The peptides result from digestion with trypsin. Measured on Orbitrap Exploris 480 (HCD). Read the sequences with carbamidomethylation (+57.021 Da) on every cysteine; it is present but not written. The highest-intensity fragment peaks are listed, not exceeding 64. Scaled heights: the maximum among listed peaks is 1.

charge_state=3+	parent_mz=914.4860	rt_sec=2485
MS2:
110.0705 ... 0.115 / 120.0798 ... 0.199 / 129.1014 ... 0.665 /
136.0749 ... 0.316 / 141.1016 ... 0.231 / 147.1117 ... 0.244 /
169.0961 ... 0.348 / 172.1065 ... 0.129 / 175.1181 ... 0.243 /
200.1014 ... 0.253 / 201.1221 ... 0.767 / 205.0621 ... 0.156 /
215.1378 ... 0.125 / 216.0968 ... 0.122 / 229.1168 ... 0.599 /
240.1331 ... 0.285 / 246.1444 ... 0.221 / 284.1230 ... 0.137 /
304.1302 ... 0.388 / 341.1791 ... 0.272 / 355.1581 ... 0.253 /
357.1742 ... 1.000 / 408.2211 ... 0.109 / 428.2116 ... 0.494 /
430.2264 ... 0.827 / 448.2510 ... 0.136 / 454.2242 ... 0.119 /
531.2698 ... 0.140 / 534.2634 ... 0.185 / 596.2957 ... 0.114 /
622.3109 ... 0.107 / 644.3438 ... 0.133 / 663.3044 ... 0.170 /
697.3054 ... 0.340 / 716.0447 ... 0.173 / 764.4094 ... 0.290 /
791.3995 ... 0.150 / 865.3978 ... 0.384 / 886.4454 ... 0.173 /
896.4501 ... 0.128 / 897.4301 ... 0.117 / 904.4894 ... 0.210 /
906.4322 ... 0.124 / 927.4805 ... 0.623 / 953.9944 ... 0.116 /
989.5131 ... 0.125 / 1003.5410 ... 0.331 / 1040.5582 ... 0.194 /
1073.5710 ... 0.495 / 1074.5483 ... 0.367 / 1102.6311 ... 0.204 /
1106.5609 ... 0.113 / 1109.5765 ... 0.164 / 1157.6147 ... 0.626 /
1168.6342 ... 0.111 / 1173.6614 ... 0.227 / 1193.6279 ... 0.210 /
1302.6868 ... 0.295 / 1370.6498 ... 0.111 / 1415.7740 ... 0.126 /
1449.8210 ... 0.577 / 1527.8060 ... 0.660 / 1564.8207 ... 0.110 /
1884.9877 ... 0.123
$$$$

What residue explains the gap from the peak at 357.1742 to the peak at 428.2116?
The observed gap, 71.0374, agrees with the residue mass of alanine (A), 71.0371.

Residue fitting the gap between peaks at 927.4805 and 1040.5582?
Observed 113.0777, residue mass 113.0841, matched to leucine or isoleucine (L/I).

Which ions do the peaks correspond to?
147.1117 → y1
430.2264 → y4
531.2698 → y5
644.3438 → y6
927.4805 → y9
1040.5582 → y10
1168.6342 → y11
1449.8210 → y14
1564.8207 → y15
953.9944 → y18^2
989.5131 → y19^2
1073.5710 → y21^2
1157.6147 → y23^2
229.1168 → b2
357.1742 → b3
428.2116 → b4
596.2957 → b6
129.1014 → y1-18
201.1221 → a2
141.1016 → AP-28 internal
169.0961 → AP internal
172.1065 → QA-28 internal
200.1014 → QA internal
215.1378 → LT internal
240.1331 → APA internal
284.1230 → DPA internal
355.1581 → PAAD internal
408.2211 → PAPAA internal
454.2242 → PAADV internal

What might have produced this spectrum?
#1 DLQAPAPAADVQDPALKLPADLTPADK - 0.99

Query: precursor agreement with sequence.
m/z calculated: 914.4834. Resulting error: +2.9 ppm.

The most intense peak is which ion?
For m/z 357.1742, the assignment is b3: the first 3 residues (DLQ), charge 1+.

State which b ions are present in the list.
b2, b3, b4 and b6.

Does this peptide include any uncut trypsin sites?
It contains 1, located after K17.